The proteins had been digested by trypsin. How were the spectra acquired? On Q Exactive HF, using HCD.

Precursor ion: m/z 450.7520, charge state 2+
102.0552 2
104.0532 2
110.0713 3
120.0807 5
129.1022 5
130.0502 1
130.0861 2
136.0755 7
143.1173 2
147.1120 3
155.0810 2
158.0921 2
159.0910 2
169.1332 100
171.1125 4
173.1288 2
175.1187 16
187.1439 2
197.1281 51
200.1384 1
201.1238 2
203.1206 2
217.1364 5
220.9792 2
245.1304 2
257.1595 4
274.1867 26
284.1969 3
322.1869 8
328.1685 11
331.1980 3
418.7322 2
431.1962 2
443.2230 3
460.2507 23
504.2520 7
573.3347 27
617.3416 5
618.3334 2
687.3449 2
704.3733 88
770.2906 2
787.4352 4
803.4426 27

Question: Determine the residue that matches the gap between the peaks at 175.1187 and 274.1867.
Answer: Measured gap 99.0680 versus residue mass 99.0684: a match to valine (V).

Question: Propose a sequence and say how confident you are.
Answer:
- PVMIGEVR (0.99)

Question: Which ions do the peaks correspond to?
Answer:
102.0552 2 imm(E)
104.0532 2 imm(M)
110.0713 3 unknown
120.0807 5 unknown
129.1022 5 unknown
130.0502 1 unknown
130.0861 2 unknown
136.0755 7 unknown
143.1173 2 int(IG-CO)
147.1120 3 unknown
155.0810 2 unknown
158.0921 2 y1-NH3+
159.0910 2 unknown
169.1332 100 a2+
171.1125 4 int(IG)
173.1288 2 unknown
175.1187 16 y1+
187.1439 2 unknown
197.1281 51 b2+
200.1384 1 unknown
201.1238 2 unknown
203.1206 2 unknown
217.1364 5 int(MI-CO)
220.9792 2 unknown
245.1304 2 int(MI)
257.1595 4 y2-NH3+
274.1867 26 y2+
284.1969 3 unknown
322.1869 8 unknown
328.1685 11 b3+
331.1980 3 unknown
418.7322 2 unknown
431.1962 2 int(MIGE)
443.2230 3 y4-NH3+
460.2507 23 y4+
504.2520 7 unknown
573.3347 27 y5+
617.3416 5 unknown
618.3334 2 unknown
687.3449 2 y6-NH3+
704.3733 88 y6+
770.2906 2 unknown
787.4352 4 unknown
803.4426 27 y7+

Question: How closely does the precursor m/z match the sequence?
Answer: We calculate m/z 450.7522, so the error is -0.5 ppm.

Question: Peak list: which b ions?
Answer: b2 and b3.

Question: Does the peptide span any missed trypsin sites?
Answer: Missed sites: 0.